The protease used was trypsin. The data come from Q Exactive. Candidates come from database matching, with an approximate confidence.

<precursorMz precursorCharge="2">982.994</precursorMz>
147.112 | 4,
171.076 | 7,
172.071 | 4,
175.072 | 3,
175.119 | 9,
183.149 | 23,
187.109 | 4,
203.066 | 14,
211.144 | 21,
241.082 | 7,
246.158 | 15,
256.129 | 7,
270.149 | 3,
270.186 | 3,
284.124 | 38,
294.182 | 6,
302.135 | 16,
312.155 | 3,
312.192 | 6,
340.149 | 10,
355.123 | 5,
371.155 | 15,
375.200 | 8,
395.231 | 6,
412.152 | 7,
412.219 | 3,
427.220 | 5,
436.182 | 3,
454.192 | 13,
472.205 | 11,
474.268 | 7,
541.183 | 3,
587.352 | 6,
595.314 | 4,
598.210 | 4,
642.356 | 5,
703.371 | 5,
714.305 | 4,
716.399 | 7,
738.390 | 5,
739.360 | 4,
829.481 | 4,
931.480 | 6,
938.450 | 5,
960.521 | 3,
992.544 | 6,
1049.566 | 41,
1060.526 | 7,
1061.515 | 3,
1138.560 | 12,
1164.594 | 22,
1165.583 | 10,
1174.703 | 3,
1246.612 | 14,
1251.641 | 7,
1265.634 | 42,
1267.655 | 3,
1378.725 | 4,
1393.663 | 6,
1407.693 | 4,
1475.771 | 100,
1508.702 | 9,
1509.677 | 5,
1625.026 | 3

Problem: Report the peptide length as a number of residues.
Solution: Length: 18 residues.

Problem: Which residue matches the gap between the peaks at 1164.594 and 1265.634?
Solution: The gap is 101.040, which matches threonine (T), residue mass 101.048.

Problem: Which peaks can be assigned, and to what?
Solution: y1 175.119; y2 246.158; y3 375.200; y4 474.268; y5 587.352; y6 716.399; y7 829.481; y8 992.544; y9 1049.566; y10 1164.594; y11 1265.634; y12 1378.725; y13 1475.771; y13^2 738.390; b2 203.066; b3 302.135; b3-H2O 284.124; b4-H2O 371.155; b5-H2O 472.205; a2 175.072; int(PL-CO) 183.149; int(SV) 187.109; int(PL) 211.144; int(TPL-H2O) 294.182; int(TPL) 312.192; int(PLTN[+0.9840]) 427.220

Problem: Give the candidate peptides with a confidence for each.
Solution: DSVSTPLTN[+0.9840]GYIEIVEAR
Conf.: 0.99

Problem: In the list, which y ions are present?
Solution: y1, y2, y3, y4, y5, y6, y7, y8, y9, y10, y11, y12 and y13.